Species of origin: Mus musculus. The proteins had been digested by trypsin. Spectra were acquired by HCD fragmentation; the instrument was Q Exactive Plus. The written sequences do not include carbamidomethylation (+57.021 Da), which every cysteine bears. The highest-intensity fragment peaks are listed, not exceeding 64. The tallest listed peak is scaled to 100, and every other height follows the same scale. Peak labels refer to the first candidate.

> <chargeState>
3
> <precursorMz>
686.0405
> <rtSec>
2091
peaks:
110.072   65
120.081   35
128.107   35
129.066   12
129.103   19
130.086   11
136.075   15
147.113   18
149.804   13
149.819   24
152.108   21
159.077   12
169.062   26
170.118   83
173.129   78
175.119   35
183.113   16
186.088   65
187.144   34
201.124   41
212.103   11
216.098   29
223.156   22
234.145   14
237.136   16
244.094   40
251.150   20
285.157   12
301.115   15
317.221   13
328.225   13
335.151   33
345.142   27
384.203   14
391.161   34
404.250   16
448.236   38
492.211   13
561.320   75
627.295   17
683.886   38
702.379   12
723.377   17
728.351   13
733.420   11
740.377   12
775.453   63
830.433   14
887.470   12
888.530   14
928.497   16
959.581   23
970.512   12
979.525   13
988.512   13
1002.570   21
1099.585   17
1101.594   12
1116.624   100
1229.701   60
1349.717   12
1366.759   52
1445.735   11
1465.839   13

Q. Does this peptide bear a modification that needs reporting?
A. Yes, the peptide carries hydroxyisobutyrylation on K12.

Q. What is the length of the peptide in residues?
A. 16 residues.

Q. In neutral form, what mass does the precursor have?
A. 2055.100 Da [(m/z − 1.00728) × 3].

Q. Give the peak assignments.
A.
175.119,y1
335.151,y2
448.236,y3
561.320,y4
775.453,y5
888.530,y6
1002.570,y7
1116.624,y8
1229.701,y9
1366.759,y10
683.886,y10^2
1465.839,y11
733.420,y11^2
928.497,y14^2
201.124,b2
1099.585,y8-17
970.512,y15-17^2
183.113,b2-18
173.129,a2
216.098,int. TN
223.156,int. HI-28
237.136,int. VH
244.094,int. NE
251.150,int. HI
328.225,int. LK[hydroxyisobutyryl]
345.142,int. TNE
384.203,int. FVH
391.161,int. NEF
492.211,int. TNEF
110.072,imm(H)
120.081,imm(F)

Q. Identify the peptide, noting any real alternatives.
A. VTNEFVHINNLK[hydroxyisobutyryl]LICR
ID confidence: 0.90

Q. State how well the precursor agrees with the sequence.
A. Theory gives m/z 686.0385; the error is then +3.0 ppm.

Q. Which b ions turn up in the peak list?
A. b2.

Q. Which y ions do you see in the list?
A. y1, y2, y3, y4, y5, y6, y7, y8, y9, y10, y11 and y14.

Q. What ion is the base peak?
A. What appears at m/z 1116.624 is y8, namely the last 8 residues (NNLKLICR), charge 1+.